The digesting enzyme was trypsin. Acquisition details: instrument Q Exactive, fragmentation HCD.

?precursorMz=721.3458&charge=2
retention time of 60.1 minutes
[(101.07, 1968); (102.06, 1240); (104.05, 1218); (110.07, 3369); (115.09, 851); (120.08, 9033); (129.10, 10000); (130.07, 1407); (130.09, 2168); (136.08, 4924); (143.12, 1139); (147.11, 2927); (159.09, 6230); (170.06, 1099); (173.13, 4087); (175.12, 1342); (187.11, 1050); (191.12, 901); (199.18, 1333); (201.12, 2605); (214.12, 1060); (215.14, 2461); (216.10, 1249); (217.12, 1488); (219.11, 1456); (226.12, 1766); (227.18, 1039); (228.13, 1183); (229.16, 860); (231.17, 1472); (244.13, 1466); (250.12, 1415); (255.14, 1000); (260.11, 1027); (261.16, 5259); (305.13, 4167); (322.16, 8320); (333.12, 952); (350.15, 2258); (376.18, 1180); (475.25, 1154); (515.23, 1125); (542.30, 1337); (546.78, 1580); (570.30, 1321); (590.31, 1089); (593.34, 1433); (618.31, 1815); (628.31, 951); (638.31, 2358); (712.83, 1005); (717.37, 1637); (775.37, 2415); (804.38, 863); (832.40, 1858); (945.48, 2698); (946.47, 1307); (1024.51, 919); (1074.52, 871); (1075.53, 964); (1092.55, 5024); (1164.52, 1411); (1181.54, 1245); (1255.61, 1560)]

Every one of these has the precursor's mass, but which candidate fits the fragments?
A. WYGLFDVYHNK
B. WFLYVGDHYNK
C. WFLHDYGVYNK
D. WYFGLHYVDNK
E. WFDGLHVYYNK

Answer D: WYFGLHYVDNK. b and y ions that find a matching peak: 9 for A, 6 for B, 5 for C, 14 for D and 5 for E.

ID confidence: confident, 99%
Annotated peaks: 129.10 = y1-H2O; 120.08 = imm. F; 322.16 = a2; 159.09 = imm. W; 261.16 = y2; 1092.55 = y9; 136.08 = imm. Y; 110.07 = imm. H; 147.11 = y1; 945.48 = y8; 775.37 = y6; 638.31 = y5; 350.15 = b2; 130.09 = y1-NH3; 546.78 = y9²⁺; 1255.61 = y10; 244.13 = y2-NH3; 1181.54 = b9; 376.18 = y3; 475.25 = y4; 515.23 = internal HYVD; 712.83 = p-NH3²⁺; 1075.53 = y9-NH3; 628.31 = y10²⁺; 804.38 = b6